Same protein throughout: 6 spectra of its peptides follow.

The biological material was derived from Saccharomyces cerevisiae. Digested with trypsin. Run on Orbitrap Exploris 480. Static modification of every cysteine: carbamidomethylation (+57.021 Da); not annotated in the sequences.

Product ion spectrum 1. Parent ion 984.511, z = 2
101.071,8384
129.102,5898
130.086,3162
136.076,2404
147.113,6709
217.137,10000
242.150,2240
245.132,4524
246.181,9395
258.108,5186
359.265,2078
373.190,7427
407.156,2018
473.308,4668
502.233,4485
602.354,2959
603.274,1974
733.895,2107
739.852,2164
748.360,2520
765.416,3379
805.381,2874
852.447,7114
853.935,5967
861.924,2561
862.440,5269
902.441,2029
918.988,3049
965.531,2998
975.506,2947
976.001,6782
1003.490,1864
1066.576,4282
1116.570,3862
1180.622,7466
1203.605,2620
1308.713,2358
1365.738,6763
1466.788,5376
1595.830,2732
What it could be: {"MLQETGKNTLSYENIVK": "99%"}
Explained peaks:
* 147.113 = y1
* 246.181 = y2
* 359.265 = y3
* 473.308 = y4
* 602.354 = y5
* 765.416 = y6
* 852.447 = y7
* 965.531 = y8
* 1066.576 = y9
* 1180.622 = y10
* 1308.713 = y11
* 1365.738 = y12
* 1466.788 = y13
* 733.895 = y13++
* 1595.830 = y14
* 862.440 = y15++
* 918.988 = y16++
* 245.132 = b2
* 373.190 = b3
* 502.233 = b4
* 902.441 = b8
* 1003.490 = b9
* 1116.570 = b10
* 1203.605 = b11
* 748.360 = b13++
* 805.381 = b14++
* 861.924 = b15++
* 129.102 = y1-H2O
* 130.086 = y1-NH3
* 853.935 = y15-NH3++
* 739.852 = b13-NH3++
* 217.137 = a2
* 975.506 = precursor-H2O++
* 976.001 = precursor-NH3++
* 242.150 = internal LQ
* 258.108 = internal QE
* 407.156 = internal YEN
* 101.071 = imm(Q)
* 136.076 = imm(Y)

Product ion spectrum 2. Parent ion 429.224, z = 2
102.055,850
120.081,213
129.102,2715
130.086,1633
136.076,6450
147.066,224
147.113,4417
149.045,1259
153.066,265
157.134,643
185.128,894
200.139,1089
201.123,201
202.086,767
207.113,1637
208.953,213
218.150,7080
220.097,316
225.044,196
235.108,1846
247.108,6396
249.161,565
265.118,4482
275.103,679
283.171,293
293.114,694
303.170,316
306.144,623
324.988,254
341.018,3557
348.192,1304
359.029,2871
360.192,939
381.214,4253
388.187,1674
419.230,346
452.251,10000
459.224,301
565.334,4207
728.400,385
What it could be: {"EYIAYAK": "99%"}
Explained peaks:
* 147.113 = y1
* 218.150 = y2
* 381.214 = y3
* 452.251 = y4
* 565.334 = y5
* 283.171 = y5++
* 728.400 = y6
* 293.114 = b2
* 129.102 = y1-H2O
* 130.086 = y1-NH3
* 200.139 = y2-H2O
* 201.123 = y2-NH3
* 275.103 = b2-H2O
* 388.187 = b3-H2O
* 459.224 = b4-H2O
* 102.055 = a1
* 265.118 = a2
* 157.134 = internal IA-CO
* 185.128 = internal IA
* 207.113 = internal AY-CO
* 235.108 = internal AY
* 306.144 = internal AYA
* 348.192 = internal YIA
* 419.230 = internal IAYA
* 136.076 = imm(Y)

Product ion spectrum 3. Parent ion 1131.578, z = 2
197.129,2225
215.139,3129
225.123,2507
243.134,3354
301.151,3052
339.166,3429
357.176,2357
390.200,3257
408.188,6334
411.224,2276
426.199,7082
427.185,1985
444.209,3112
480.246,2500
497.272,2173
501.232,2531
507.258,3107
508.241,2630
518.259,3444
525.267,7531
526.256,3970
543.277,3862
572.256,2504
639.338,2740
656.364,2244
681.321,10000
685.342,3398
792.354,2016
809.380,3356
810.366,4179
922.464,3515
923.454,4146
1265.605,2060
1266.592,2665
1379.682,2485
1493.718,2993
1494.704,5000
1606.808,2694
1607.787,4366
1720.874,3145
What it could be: {"ELNSVIIDLDDILQYQNEK": "99%"}
Explained peaks:
* 390.200 = y3
* 518.259 = y4
* 681.321 = y5
* 809.380 = y6
* 922.464 = y7
* 1265.605 = y10
* 1493.718 = y12
* 1606.808 = y13
* 243.134 = b2
* 357.176 = b3
* 444.209 = b4
* 543.277 = b5
* 656.364 = b6
* 501.232 = y4-NH3
* 792.354 = y6-NH3
* 225.123 = b2-H2O
* 339.166 = b3-H2O
* 426.199 = b4-H2O
* 427.185 = b4-NH3
* 525.267 = b5-H2O
* 526.256 = b5-NH3
* 639.338 = b6-NH3
* 215.139 = a2
* 301.151 = internal NSV

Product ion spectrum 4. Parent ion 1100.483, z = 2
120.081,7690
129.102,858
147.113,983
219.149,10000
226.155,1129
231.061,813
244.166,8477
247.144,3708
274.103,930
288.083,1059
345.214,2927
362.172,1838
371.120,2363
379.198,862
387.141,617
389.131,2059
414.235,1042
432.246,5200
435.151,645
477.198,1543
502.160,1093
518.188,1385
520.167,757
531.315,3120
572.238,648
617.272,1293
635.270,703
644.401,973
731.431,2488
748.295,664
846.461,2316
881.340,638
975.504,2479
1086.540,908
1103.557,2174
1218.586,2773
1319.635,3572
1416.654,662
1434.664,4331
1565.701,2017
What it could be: {"FVDDGTMDTDQEDSLVSTPK": "99%"}
Explained peaks:
* 147.113 = y1
* 244.166 = y2
* 345.214 = y3
* 432.246 = y4
* 531.315 = y5
* 644.401 = y6
* 731.431 = y7
* 846.461 = y8
* 975.504 = y9
* 1103.557 = y10
* 1218.586 = y11
* 1319.635 = y12
* 1434.664 = y13
* 1565.701 = y14
* 247.144 = b2
* 362.172 = b3
* 477.198 = b4
* 635.270 = b6
* 881.340 = b8
* 129.102 = y1-H2O
* 226.155 = y2-H2O
* 414.235 = y4-H2O
* 1086.540 = y10-NH3
* 1416.654 = y13-H2O
* 748.295 = b7-H2O
* 219.149 = a2
* 231.061 = internal DD
* 274.103 = internal DGT
* 288.083 = internal DDG
* 389.131 = internal DDGT
* 120.081 = imm(F)

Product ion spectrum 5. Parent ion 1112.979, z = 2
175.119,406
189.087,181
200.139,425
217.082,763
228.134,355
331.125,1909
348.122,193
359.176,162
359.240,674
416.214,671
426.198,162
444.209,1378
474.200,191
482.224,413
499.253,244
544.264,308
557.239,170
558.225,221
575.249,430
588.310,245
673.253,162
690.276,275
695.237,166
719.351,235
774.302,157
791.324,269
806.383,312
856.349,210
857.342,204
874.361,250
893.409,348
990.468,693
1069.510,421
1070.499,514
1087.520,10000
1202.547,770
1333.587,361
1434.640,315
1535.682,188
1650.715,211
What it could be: {"SENLMDTTMDPPSSMNDALR": "99%"}
Explained peaks:
* 175.119 = y1
* 359.240 = y3
* 588.310 = y5
* 719.351 = y6
* 806.383 = y7
* 893.409 = y8
* 990.468 = y9
* 1087.520 = y10
* 544.264 = y10++
* 1202.547 = y11
* 1333.587 = y12
* 1434.640 = y13
* 1535.682 = y14
* 1650.715 = y15
* 217.082 = b2
* 331.125 = b3
* 444.209 = b4
* 575.249 = b5
* 690.276 = b6
* 791.324 = b7
* 1069.510 = y10-H2O
* 1070.499 = y10-NH3
* 426.198 = b4-H2O
* 557.239 = b5-H2O
* 558.225 = b5-NH3
* 673.253 = b6-NH3
* 774.302 = b7-NH3
* 874.361 = b8-H2O
* 189.087 = a2
* 416.214 = a4
* 200.139 = internal NL-CO
* 228.134 = internal NL
* 348.122 = internal MDT
* 359.176 = internal NLM
* 474.200 = internal NLMD

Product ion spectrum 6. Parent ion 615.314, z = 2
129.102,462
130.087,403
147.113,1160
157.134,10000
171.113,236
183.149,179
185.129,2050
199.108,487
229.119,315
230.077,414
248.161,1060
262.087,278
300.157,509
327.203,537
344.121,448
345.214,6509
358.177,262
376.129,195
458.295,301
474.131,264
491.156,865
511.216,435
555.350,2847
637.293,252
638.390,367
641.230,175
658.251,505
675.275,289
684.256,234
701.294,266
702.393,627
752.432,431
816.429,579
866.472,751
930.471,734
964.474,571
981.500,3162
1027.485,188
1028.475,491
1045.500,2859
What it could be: {"AIDNNM(+15.99)PLPTK": "99%"}
Explained peaks:
* 147.113 = y1
* 248.161 = y2
* 345.214 = y3
* 458.295 = y4
* 555.350 = y5
* 702.393 = y6
* 816.429 = y7
* 930.471 = y8
* 1045.500 = y9
* 185.129 = b2
* 300.157 = b3
* 675.275 = b6
* 129.102 = y1-H2O
* 130.087 = y1-NH3
* 327.203 = y3-H2O
* 638.390 = y6-CH4SO
* 752.432 = y7-CH4SO
* 866.472 = y8-CH4SO
* 981.500 = y9-CH4SO
* 1027.485 = y9-H2O
* 1028.475 = y9-NH3
* 511.216 = b5-NH3
* 658.251 = b6-NH3
* 157.134 = a2
* 171.113 = internal PT-CO
* 199.108 = internal PT
* 229.119 = internal ID
* 230.077 = internal DN
* 262.087 = internal NM(+15.99)
* 344.121 = internal DNN
* 358.177 = internal M(+15.99)PL
* 376.129 = internal NNM(+15.99)
* 491.156 = internal DNNM(+15.99)

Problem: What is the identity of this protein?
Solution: DNA replication licensing factor MCM7 (MCM7, P38132).

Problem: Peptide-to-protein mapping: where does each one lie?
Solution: ELNSVIIDLDDILQYQNEK (74-92), AIDNNMPLPTK (120-130), SENLMDTTMDPPSSMNDALR (163-182), EYIAYAK (640-646), MLQETGKNTLSYENIVK (751-767), FVDDGTMDTDQEDSLVSTPK (803-822).

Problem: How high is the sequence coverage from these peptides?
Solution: Residues covered: 94; residues in the protein: 845; coverage: 11%.